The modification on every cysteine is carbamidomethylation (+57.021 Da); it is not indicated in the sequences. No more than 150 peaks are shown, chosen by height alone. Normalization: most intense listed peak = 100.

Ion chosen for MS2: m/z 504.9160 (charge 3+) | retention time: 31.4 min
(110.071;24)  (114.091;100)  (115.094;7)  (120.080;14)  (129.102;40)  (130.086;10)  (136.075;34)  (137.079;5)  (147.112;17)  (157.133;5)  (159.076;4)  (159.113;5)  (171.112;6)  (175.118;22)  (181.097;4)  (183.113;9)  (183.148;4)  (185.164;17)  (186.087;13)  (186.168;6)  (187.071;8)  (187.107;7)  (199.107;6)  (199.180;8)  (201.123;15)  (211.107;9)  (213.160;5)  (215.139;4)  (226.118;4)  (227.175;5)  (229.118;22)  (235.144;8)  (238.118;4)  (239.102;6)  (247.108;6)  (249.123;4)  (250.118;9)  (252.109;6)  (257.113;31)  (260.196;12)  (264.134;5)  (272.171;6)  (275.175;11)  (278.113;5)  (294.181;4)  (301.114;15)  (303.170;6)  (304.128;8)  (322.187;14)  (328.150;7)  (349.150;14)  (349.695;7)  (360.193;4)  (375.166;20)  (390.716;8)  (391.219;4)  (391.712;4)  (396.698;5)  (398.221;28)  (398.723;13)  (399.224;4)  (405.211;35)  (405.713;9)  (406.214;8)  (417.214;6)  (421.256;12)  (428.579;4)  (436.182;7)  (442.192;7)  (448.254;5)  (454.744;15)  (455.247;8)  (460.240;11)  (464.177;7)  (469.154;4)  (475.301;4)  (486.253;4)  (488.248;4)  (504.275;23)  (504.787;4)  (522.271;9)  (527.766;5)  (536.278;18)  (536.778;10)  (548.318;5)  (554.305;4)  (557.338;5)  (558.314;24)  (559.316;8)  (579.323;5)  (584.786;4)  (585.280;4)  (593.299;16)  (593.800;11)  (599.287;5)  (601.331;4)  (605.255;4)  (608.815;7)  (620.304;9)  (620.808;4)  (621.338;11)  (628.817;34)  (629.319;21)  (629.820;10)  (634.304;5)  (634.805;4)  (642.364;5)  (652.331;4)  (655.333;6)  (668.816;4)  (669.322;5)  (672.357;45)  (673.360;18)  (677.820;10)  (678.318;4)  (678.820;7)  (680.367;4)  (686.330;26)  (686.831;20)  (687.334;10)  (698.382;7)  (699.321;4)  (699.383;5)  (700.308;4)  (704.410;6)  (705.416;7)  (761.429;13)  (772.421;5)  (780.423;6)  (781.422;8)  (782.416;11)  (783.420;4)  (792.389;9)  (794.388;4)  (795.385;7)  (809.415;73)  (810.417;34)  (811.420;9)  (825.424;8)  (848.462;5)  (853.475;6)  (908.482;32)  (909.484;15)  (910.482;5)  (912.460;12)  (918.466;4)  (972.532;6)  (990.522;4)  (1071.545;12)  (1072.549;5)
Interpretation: (ac)-VDANYVHNHVFR
Conf.: 0.85
Competing matches: other (0.15)
Formula: C68H97N21O19; Calculated mass: 1511.7270 Da; Mass error: -0.5 ppm; Bond coverage: 11 of 11; Precursor neutral mass: 1511.726 Da
Matched peaks:
| m/z | ion |
|---|---|
| 175.118 | y1 |
| 322.187 | y2 |
| 421.256 | y3 |
| 558.314 | y4 |
| 672.357 | y5 |
| 809.415 | y6 |
| 405.211 | y6++ |
| 908.482 | y7 |
| 454.744 | y7++ |
| 1071.545 | y8 |
| 536.278 | y8++ |
| 593.299 | y9++ |
| 628.817 | y10++ |
| 686.330 | y11++ |
| 257.113 | b2 |
| 328.150 | b3 |
| 442.192 | b4 |
| 605.255 | b5 |
| 655.333 | y5-NH3 |
| 792.389 | y6-NH3 |
| 396.698 | y6-NH3++ |
| 527.766 | y8-NH3++ |
| 584.786 | y9-NH3++ |
| 620.304 | y10-NH3++ |
| 677.820 | y11-NH3++ |
| 239.102 | b2-H2O |
| 114.091 | a1 |
| 229.118 | a2 |
| 159.076 | internal DA-CO |
| 186.087 | internal AN |
| 187.071 | internal DA |
| 250.118 | internal NY-CO |
| 252.109 | internal HN |
| 278.113 | internal NY |
| 301.114 | internal DAN |
| 349.150 | internal ANY |
| 464.177 | internal DANY |
| 110.071 | Imm-H |
| 120.080 | Imm-F |
| 136.075 | Imm-Y |
| 115.094 | a1 M+1 |
| 137.079 | Imm-Y M+1 |
| 405.713 | y6++ M+1 |
| 406.214 | y6++ M+2 |
| 455.247 | y7++ M+1 |
| 536.778 | y8++ M+1 |
| 559.316 | y4 M+1 |
| 593.800 | y9++ M+1 |
| 620.808 | y10-NH3++ M+1 |
| 629.319 | y10++ M+1 |
| 629.820 | y10++ M+2 |
| 673.360 | y5 M+1 |
| 678.318 | y11-NH3++ M+1 |
| 686.831 | y11++ M+1 |
| 687.334 | y11++ M+2 |
| 810.417 | y6 M+1 |
| 811.420 | y6 M+2 |
| 909.484 | y7 M+1 |
| 910.482 | y7 M+2 |
| 1072.549 | y8 M+1 |

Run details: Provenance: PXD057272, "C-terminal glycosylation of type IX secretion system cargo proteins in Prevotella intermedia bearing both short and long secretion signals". The origin of the sample is Prevotella intermedia ATCC 25611 = DSM 20706. Recorded for this sample: strain: ATCC 25611; medium: brain-heart infusion and tryptic soy broth with hemin, vitamin K and cysteine; time: 24 h growth. The proteins were cleaved with trypsin. Spectrometer: Orbitrap Fusion Lumos.